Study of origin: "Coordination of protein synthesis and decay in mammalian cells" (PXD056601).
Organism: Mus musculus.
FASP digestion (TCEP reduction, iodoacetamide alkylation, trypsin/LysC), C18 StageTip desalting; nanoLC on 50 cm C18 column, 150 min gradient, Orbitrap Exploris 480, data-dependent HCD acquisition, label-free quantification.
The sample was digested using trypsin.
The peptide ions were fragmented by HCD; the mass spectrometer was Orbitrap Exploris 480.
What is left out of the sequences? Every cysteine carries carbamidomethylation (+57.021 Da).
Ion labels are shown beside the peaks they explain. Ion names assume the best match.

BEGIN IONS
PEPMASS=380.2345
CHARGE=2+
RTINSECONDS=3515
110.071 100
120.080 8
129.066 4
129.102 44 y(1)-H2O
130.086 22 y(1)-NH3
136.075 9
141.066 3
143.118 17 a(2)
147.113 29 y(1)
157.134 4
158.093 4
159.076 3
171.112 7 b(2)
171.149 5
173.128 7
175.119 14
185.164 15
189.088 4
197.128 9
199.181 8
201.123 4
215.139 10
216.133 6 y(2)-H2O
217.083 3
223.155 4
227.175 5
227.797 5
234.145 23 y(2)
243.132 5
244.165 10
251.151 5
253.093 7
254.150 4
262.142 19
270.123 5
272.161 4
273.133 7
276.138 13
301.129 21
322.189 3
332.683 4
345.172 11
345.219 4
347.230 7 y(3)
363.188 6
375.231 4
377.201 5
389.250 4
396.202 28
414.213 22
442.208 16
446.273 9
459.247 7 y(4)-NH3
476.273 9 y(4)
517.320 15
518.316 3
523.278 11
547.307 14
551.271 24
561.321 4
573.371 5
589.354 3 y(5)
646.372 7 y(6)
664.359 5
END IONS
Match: LGLELSK
Estimated probability: 0.70
Close rivals: IGLELSK (prob. 0.30)
The sequence fits with Ile and with Leu.
Observed mass: 758.454 Da